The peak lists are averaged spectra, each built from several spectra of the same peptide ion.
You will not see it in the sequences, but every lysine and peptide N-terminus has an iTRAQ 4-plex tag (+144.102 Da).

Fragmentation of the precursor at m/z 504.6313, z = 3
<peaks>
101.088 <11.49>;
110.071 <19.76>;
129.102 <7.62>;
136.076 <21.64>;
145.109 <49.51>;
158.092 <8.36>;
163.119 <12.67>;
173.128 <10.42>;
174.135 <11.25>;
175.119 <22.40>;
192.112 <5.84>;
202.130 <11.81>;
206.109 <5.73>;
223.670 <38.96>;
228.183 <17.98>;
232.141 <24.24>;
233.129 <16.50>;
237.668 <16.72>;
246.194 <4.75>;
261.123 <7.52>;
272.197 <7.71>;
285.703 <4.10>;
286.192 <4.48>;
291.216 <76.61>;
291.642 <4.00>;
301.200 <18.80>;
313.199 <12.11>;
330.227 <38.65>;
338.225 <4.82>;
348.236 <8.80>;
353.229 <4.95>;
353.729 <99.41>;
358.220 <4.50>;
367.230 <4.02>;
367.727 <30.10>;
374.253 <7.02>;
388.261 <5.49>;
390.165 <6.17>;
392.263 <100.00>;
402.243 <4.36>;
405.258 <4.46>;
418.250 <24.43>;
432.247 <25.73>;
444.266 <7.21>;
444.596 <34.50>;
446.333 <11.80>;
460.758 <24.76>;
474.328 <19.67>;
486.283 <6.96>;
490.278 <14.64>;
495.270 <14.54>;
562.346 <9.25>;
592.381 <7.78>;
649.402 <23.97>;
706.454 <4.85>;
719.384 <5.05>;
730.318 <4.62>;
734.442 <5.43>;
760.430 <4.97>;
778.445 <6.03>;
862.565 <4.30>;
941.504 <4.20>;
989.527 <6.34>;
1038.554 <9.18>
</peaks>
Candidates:
1) GKPYEGSITK - almost certain, 99%
Mods: only the fixed ones
Molecular formula: C60[13C]9H114N15[15N]3O19
Monoisotopic mass: 1510.8721 Da
Cleavages seen: 8 of 9
From protein: Aminomethyltransferase, mitochondrial (GDCST, O65396)
Position in protein: 387-396
Species: Arabidopsis thaliana
Stretches of unproven order: S7-I8
Fragment matches: 392.263: y2, 291.216: y1, 145.109: cleaved tag, 367.727: b4++, 432.247: b5++, 460.758: b6++, 649.402: y5, 136.076: imm Y, 474.328: b2, 237.668: b2++, 233.129: internal PY-CO, 495.270: b7-H2O++, 202.130: b1, 446.333: a2, 174.135: a1, 1038.554: y8, 592.381: y4, 261.123: internal PY, 374.253: y2-H2O, 989.527: b7-H2O, 390.165: internal PYE, 778.445: y6, 734.442: b4, 760.430: y6-H2O, 706.454: a4, 286.192: b3++, 941.504: y7

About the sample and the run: The biological material was derived from Arabidopsis thaliana. Fragmentation: HCD.